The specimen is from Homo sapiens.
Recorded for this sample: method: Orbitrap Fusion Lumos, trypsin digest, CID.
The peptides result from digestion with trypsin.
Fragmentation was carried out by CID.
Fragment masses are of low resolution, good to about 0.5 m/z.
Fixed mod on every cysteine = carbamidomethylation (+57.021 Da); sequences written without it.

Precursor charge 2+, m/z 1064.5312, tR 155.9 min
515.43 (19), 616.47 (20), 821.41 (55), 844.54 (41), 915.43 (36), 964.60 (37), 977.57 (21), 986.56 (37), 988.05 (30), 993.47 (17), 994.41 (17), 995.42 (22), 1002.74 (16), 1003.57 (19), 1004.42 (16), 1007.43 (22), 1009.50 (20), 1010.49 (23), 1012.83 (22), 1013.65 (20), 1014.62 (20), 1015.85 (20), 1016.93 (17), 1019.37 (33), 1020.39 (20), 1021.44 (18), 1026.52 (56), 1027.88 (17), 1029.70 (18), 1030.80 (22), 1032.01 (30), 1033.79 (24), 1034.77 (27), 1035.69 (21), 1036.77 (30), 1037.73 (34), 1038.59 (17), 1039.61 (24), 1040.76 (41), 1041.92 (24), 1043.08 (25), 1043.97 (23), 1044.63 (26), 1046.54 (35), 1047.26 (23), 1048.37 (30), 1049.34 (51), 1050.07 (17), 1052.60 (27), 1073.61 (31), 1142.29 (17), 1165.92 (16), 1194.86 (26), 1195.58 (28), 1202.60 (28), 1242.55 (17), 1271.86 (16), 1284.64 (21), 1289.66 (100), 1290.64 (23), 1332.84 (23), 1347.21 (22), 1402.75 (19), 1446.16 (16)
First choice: DFYQATISESAAN(deam)LTQVLR (strong, 95%)
Mass error: -0.3 ppm
Explained intensity: 27%
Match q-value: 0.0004
From protein: Protocadherin Fat 4 (FAT4, Q6V0I7)
Protein positions: 1213-1231
Protein's organism: Homo sapiens
Observed mass: 2127.048 Da
Peaks accounted for: y(4) 515.43 | y(5) 616.47 | y(7) 844.54 | y(8) 915.43 | y(9) 986.56 | y(10) 1073.61 | y(11) 1202.60 | y(12) 1289.66 | y(13) 1402.75 | b(12) 1284.64 | b(7)-H2O 821.41 | b(11)-H2O 1195.58 | y(12) M+1 1290.64